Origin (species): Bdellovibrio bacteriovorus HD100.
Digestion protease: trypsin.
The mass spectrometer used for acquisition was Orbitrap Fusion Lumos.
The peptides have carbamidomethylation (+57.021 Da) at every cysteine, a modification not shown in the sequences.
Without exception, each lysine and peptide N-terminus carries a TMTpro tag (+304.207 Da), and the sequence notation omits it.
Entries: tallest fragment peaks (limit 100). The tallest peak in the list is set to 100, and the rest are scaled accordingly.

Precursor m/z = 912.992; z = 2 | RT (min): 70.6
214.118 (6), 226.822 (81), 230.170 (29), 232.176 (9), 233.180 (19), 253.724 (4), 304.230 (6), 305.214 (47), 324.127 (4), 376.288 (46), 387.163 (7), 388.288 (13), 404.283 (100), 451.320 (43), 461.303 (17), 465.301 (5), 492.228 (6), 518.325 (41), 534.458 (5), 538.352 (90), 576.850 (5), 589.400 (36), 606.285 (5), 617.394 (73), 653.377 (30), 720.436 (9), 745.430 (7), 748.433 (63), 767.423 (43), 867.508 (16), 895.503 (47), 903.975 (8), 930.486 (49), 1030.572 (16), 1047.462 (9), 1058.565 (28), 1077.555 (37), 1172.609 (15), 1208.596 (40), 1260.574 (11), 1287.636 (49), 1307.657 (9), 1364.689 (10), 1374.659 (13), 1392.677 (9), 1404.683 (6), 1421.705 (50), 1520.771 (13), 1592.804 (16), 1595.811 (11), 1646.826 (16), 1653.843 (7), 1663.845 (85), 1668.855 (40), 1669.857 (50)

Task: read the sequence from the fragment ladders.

The neutral mass of the precursor (m/z 912.992, 2+) is 1823.969 Da.

We read the y series from the C-terminus, starting from water plus a proton (19.018):
y1 451.320: +432.302 = K(+304.21)
y2 538.352: +87.032 = S
y3 653.377: +115.025 = D
y4 767.423: +114.046 = N
y5 930.486: +163.063 = Y
y6 1077.555: +147.069 = F
y7 1208.596: +131.041 = M
y8 1307.657: +99.061 = V
y9 1364.689: +57.032 = G
y10 1421.705: +57.016 = G
Delta mass, final y ion to intact peptide (MH+): 403.27 = V with the terminal +304.21

From the N-terminus, the b series, with one proton (1.007) as its origin:
b1 404.283: +403.276 = V with the terminal +304.21
b2 461.303: +57.020 = G
b3 518.325: +57.022 = G
b4 617.394: +99.069 = V
b5 748.433: +131.039 = M
b6 895.503: +147.070 = F
b7 1058.565: +163.062 = Y
b8 1172.609: +114.044 = N
b9 1287.636: +115.027 = D
b10 1374.659: +87.023 = S
Remaining mass between the last b ion and MH+ - H2O: 432.31 = K(+304.21)

The match is the peptide VGGVMFYNDSK. Its calculated mass is 1823.974 Da.

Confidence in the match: very high, 99%
What each peak is: 451.320 (y1+), 538.352 (y2+), 653.377 (y3+), 767.423 (y4+), 930.486 (y5+), 1077.555 (y6+), 1208.596 (y7+), 1307.657 (y8+), 1364.689 (y9+), 1421.705 (y10+), 404.283 (b1+), 461.303 (b2+), 518.325 (b3+), 617.394 (b4+), 748.433 (b5+), 895.503 (b6+), 1058.565 (b7+), 1172.609 (b8+), 1287.636 (b9+), 1374.659 (b10+), 1404.683 (y10-NH3+), 376.288 (a1+), 589.400 (a4+), 720.436 (a5+), 867.508 (a6+), 1030.572 (a7+), 214.118 (int(GGV)), 305.214 (intact tag)